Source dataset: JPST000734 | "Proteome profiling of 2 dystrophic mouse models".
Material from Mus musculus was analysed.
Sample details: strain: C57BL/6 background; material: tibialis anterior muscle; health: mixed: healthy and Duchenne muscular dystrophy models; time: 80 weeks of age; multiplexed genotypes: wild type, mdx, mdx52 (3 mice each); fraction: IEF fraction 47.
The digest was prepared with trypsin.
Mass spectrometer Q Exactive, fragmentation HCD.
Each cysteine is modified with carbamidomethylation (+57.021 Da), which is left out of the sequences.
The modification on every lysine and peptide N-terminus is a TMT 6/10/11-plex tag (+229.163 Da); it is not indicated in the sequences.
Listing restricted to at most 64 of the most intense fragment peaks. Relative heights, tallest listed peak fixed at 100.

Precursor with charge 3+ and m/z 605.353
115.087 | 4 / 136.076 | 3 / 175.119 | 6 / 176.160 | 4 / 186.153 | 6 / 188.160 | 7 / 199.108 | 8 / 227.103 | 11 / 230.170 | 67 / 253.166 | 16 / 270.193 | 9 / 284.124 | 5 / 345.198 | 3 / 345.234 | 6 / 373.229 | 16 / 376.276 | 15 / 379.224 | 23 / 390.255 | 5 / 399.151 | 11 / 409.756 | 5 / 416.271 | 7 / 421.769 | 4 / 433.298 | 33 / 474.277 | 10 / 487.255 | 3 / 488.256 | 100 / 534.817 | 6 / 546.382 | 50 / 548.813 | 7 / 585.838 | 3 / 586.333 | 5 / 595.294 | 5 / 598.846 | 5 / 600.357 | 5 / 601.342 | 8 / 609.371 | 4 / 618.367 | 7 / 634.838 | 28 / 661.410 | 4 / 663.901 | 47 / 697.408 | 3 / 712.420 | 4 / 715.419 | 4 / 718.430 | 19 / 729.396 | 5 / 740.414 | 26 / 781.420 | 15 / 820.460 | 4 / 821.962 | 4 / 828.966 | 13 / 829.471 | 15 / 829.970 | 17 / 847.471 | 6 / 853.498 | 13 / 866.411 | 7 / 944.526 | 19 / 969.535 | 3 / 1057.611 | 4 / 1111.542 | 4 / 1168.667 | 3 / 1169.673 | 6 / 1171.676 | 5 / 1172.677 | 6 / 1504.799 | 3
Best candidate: E[+14.0157]DLRLPEGDLGK, probable
Mods: methylation on E1
Elemental formula: C74[13C]8H138N18[15N]2O25
Cleavages seen: 11 of 11
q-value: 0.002
Annotation: 199.108 -> int. PE-CO; 227.103 -> int. PE; 230.170 -> intact tag; 270.193 -> int. LR; 284.124 -> int. PEG; 345.234 -> a1; 373.229 -> b1; 376.276 -> y1; 379.224 -> b4^2+; 399.151 -> int. PEGD; 416.271 -> y2-NH3; 433.298 -> y2; 488.256 -> b2; 546.382 -> y3; 548.813 -> b7^2+; 598.846 -> y9-NH3^2+; 601.342 -> b3; 634.838 -> b9^2+; 661.410 -> y4; 663.901 -> y10^2+; 718.430 -> y5; 740.414 -> b4-NH3; 847.471 -> y6; 853.498 -> b5-NH3; 944.526 -> y7; 1057.611 -> y8